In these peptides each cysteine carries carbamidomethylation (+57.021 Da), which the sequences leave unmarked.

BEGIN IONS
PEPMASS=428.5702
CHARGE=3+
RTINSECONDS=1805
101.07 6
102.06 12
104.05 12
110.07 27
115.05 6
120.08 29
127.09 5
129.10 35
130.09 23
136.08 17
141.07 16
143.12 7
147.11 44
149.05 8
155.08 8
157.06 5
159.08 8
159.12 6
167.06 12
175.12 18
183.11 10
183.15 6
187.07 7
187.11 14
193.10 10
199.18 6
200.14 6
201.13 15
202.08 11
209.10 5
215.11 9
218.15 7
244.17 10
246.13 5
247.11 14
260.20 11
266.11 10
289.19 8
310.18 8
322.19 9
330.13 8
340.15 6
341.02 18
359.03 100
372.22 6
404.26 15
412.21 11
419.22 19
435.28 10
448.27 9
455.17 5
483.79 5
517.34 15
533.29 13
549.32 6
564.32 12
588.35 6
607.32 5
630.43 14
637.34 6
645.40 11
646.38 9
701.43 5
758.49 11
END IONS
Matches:
* ADMAHISGLVAAK (confident, 99%)
PTMs: none; Formula: C55H94N16O17S; Theoretical neutral mass: 1282.6704 Da; Precursor mass error: +14.3 ppm; Share of listed intensity explained: 30%; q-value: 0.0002; Source protein: Serine hydroxymethyltransferase, mitochondrial (SHMT2, P34897); Species: Homo sapiens; Cleavage: one end was not made by the enzyme; Residues the ladder does not order: A1-D2, S7-V10
Labelled peaks: [(104.05, "Imm-M"), (110.07, "Imm-H"), (129.10, "y1-18"), (130.09, "y1-17"), (147.11, "y1"), (159.08, "a2"), (187.07, "b2"), (200.14, "y2-18"), (201.13, "y2-17"), (218.15, "y2"), (289.19, "y3"), (340.15, "MAH internal"), (448.27, "y9^2"), (455.17, "DMAH internal"), (483.79, "y10^2"), (549.32, "y11^2"), (645.40, "y7"), (758.49, "y8")]

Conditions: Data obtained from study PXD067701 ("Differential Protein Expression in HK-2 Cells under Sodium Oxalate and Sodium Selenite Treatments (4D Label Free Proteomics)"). The analysed material came from Homo sapiens. Protein digestion was performed with trypsin. Note that the data were acquired on Q Exactive with HCD fragmentation.